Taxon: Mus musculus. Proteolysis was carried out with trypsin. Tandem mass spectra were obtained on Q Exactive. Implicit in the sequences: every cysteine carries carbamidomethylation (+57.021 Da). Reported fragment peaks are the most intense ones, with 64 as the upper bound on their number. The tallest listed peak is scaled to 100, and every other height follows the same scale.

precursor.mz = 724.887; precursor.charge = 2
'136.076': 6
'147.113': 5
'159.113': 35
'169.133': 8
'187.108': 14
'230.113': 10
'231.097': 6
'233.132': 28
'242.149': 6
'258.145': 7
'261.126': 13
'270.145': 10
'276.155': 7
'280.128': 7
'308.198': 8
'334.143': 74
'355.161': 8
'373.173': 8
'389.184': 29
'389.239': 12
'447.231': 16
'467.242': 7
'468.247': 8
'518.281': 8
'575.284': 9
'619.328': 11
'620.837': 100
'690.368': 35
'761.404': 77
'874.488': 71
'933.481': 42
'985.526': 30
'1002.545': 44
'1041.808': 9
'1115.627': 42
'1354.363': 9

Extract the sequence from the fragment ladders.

Neutral mass 1447.759 Da (precursor m/z 724.887, 2+).

y ions in order from the C-terminus, measured from water plus a proton (19.018):
y1 147.113: +128.095 = K
y2 276.155: +129.042 = E
y3 389.239: +113.084 = L/I
y4 518.281: +129.042 = E
y5 619.328: +101.047 = T
y6 690.368: +71.040 = A
y7 761.404: +71.036 = A
y8 874.488: +113.084 = L/I
y9 1002.545: +128.057 = Q
y10 1115.627: +113.082 = L/I
Delta mass, final y ion to intact peptide (MH+): 333.14 = a gap (could be F + W, in either order)

Beginning at a proton (1.007), read the b ions from the N-terminus:
b2 187.108: +186.101 = a gap (could be S + V, in either order)
b3 334.143: +147.035 = M(+15.99)
b4 447.231: +113.088 = L/I
b5 575.284: +128.053 = Q

Together the steps give [186.101]M(+15.99)LQLAATELEK, with each open stretch written as its mass. Leu and Ile weigh the same, so both are written L.

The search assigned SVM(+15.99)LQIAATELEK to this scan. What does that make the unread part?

186.101: SV, 186.100 by calculation
Calculated mass 1447.759 Da; observed 1447.759 Da.

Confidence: 0.99
Ion assignments: 147.113 (y_1 +K); 276.155 (y_2 +E); 389.239 (y_3 +L); 518.281 (y_4 +E); 619.328 (y_5 +T); 690.368 (y_6 +A); 761.404 (y_7 +A); 874.488 (y_8 +I); 1002.545 (y_9 +Q); 1115.627 (y_10 +L); 187.108 (b_2 +SV); 334.143 (b_3 +M(+15.99)); 447.231 (b_4 +L); 575.284 (b_5 +Q); 258.145 (y_2-H2O); 985.526 (y_9-NH3); 270.145 (b_3-CH4SO); 159.113 (a_2); 231.097 (int. TE); 233.132 (int. M(+15.99)L-CO); 242.149 (int. LQ); 261.126 (int. M(+15.99)L); 373.173 (int. AATE); 389.184 (int. M(+15.99)LQ)